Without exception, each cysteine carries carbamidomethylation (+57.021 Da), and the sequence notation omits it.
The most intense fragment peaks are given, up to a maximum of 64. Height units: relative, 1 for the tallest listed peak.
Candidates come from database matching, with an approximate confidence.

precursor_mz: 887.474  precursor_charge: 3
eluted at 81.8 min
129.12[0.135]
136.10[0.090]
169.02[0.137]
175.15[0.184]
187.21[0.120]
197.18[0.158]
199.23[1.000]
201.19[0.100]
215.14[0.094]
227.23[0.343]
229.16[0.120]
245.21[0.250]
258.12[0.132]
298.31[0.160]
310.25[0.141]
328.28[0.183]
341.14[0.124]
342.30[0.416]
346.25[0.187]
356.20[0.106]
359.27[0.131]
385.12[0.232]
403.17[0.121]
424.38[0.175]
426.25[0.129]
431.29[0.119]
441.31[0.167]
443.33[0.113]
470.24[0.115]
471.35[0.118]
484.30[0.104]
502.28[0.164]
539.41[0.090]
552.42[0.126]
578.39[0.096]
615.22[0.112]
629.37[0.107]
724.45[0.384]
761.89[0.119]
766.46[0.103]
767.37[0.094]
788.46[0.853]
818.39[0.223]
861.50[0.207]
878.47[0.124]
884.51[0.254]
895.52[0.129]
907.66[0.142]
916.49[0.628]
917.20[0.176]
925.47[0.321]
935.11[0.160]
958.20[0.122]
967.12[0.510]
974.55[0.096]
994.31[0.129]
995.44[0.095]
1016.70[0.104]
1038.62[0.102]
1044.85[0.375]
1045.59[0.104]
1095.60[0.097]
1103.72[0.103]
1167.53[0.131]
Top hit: LIDETGVTPVINQIELHPLM(ox)QQR (firm)
Modified residues: oxidation on M20
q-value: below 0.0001
Order taken from the database: P9-V10, N12-I14
Explained peaks:
175.15	y1
199.23	a2
227.23	b2
342.30	b3
346.25	y5++
431.29	y3
443.33	a4
471.35	b4
578.39	y4
629.37	b6
761.89	y12++
788.46	y6
818.39	y13++
916.49	y15++
925.47	y7
958.20	y16-H2O++
967.12	y16++
1016.70	y17++
1038.62	y8
1044.85	y18++
1095.60	y19++
1167.53	y9

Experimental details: Sample: Salmonella phage SPN3US. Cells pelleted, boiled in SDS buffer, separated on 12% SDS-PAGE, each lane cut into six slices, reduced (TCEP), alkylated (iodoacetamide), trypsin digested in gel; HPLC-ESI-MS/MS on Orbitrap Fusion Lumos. Enzymatic digestion was performed using trypsin. MS/MS acquired on Orbitrap Fusion Lumos. MS2 resolution: low (0.5 m/z tolerance).